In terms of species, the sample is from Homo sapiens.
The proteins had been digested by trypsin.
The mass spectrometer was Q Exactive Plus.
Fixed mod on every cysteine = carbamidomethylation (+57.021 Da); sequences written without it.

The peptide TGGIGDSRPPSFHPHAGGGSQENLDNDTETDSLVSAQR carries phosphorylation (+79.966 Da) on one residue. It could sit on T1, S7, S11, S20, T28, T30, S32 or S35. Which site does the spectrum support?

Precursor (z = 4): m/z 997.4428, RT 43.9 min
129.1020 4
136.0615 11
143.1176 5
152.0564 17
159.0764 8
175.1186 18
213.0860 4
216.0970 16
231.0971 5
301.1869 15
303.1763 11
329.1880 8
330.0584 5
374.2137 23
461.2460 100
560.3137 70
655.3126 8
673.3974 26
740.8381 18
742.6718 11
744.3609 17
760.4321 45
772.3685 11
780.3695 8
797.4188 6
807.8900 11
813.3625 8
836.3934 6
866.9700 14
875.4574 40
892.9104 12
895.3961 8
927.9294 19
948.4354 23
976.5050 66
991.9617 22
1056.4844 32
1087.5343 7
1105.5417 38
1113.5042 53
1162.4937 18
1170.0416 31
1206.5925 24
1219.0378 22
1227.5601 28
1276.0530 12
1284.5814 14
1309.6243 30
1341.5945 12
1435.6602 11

A fit to b_23++ at 1162.4937, y_11 at 1206.5925 and b_24++ at 1219.0378 is obtained with S20 and not with T28. Take b_15++ at 772.3685, b_16++ at 807.8900 and b_13 at 1309.6243: this evidence fits S20 and not S11. y_9 at 976.5050, y_10 at 1105.5417 and y_11 at 1206.5925 will fit S20 but will not fit T30. The modification lies on S20, hence TGGIGDSRPPSFHPHAGGGS[Phospho]QENLDNDTETDSLVSAQR.

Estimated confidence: 99%
Peak identities: b_2 at 159.0764, y_1 at 175.1186, int TE-H2O at 213.0860, b_3 at 216.0970, int TE at 231.0971, y_2 at 303.1763, y_3 at 374.2137, y_4 at 461.2460, y_5 at 560.3137, b_13++ at 655.3126, y_6 at 673.3974, b_8 at 744.3609, y_7 at 760.4321, b_15++ at 772.3685, b_16++ at 807.8900, b_17++ at 836.3934, y_8 at 875.4574, b_20-H3PO4++ at 927.9294, y_9 at 976.5050, b_21-H3PO4++ at 991.9617, b_22-H3PO4++ at 1056.4844, y_10-H2O at 1087.5343, y_10 at 1105.5417, b_23-H3PO4++ at 1113.5042, b_23++ at 1162.4937, b_24-H3PO4++ at 1170.0416, y_11 at 1206.5925, b_24++ at 1219.0378, b_25-H3PO4++ at 1227.5601, b_26-H3PO4++ at 1284.5814, b_13 at 1309.6243, y_13 at 1435.6602